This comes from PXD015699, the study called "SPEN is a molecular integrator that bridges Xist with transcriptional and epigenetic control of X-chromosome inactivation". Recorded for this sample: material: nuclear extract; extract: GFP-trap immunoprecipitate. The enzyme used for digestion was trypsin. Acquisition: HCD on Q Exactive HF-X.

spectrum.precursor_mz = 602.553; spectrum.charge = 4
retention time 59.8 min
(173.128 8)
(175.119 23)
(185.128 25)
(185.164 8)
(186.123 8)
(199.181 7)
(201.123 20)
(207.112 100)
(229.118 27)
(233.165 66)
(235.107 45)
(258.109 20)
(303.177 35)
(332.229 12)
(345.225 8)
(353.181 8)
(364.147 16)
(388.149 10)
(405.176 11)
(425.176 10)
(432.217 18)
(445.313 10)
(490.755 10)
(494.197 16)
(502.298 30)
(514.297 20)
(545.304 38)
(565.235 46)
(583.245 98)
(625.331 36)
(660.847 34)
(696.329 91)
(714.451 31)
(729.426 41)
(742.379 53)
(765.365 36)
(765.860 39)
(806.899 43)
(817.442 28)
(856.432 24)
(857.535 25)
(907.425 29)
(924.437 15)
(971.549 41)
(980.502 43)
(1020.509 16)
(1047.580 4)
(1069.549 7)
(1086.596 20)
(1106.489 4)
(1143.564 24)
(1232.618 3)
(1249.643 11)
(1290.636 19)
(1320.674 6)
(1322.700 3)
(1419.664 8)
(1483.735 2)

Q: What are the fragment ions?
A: 207.112 -> int YA-CO, 583.245 -> b6, 696.329 -> b7, 742.379 -> y12++, 565.235 -> b6-H2O, 235.107 -> int YA, 806.899 -> y13++, 729.426 -> y6, 545.304 -> y4, 625.331 -> y10++, 303.177 -> y2, 660.847 -> y11++, 229.118 -> int VE, 185.128 -> int AI, 856.432 -> y14++, 175.119 -> y1, 1086.596 -> y9, 258.109 -> int EQ, 201.123 -> int VE-CO, 432.217 -> y3, 494.197 -> b5-H2O, 364.147 -> int EYA, 924.437 -> b9, 1249.643 -> y10, 425.176 -> b4, 1069.549 -> y9-NH3, 1320.674 -> y11, 1232.618 -> y10-NH3, 1483.735 -> y12

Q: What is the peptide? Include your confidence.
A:
1. HSEASAIVEYAYNDKAILEQR, high, 99%

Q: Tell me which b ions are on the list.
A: b4, b6, b7 and b9.

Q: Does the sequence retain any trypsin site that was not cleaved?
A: Yes, 1: after K15.

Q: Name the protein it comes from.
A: Pumilio homolog 3 (Pum3, Q8BKS9), residues 247 to 267; the same sequence is also encoded elsewhere (other genes: 1).